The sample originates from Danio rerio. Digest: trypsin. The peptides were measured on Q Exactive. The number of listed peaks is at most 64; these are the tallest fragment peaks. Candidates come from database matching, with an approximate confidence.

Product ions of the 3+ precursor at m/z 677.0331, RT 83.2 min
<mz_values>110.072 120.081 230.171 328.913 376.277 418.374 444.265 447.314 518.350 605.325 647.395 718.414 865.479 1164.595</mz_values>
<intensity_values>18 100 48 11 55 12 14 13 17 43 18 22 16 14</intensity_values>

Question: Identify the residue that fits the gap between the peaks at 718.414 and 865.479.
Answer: The peaks are 147.065 apart, matching phenylalanine (F) with residue mass 147.068.

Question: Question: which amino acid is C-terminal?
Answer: Lysine, written K.

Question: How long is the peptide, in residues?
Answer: A total of 15 residues.

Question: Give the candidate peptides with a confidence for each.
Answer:
* (+229.16)-FNNLFAGGNFAEAAK(+229.16): 99%

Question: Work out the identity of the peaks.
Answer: 120.081 -> imm. F | 230.171 -> tag ion | 376.277 -> y1 | 447.314 -> y2 | 518.350 -> y3 | 605.325 -> b3 | 647.395 -> y4 | 718.414 -> b4 | 865.479 -> b5 | 1164.595 -> b9

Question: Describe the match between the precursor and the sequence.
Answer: Taking 677.0351 as the calculated m/z, the error equals -2.9 ppm.

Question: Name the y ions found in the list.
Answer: y1, y2, y3 and y4.